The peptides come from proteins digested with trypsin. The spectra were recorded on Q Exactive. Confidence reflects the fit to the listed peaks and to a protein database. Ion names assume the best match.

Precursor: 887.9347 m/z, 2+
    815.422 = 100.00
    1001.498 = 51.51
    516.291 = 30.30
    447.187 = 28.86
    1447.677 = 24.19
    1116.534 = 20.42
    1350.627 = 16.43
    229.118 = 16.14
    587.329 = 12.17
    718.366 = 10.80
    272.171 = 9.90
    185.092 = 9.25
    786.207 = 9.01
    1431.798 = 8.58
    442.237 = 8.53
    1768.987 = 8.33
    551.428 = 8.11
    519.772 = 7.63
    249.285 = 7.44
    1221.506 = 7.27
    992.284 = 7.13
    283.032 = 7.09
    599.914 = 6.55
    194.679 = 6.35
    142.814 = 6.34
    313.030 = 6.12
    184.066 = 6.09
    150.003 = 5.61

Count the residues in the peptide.
Peptide length = 15 residues.

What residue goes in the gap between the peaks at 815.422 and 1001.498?
Taking the difference yields 186.076, in agreement with tryptophan (W), residue mass 186.079.

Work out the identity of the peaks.
815.422  y7
1001.498  y8
516.291  y4
447.187  int. PSFD
1447.677  y12
1116.534  y9
1350.627  y11
229.118  b2
587.329  y5
718.366  y6
272.171  y2
185.092  int. PS

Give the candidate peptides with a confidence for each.
LDVPSFDWPMAPFPR
P(correct): 0.99

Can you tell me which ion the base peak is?
The peak at m/z 815.422 is the ion y7, which here means the last 7 residues (PMAPFPR), charge 1+.

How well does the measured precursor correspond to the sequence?
We calculate m/z 887.9347, so the error is 0.0 ppm.

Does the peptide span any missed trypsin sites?
No, none.

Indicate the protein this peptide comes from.
4-aminobutyrate aminotransferase, mitochondrial (ABAT, A0A671UYV3), residues 236 to 250.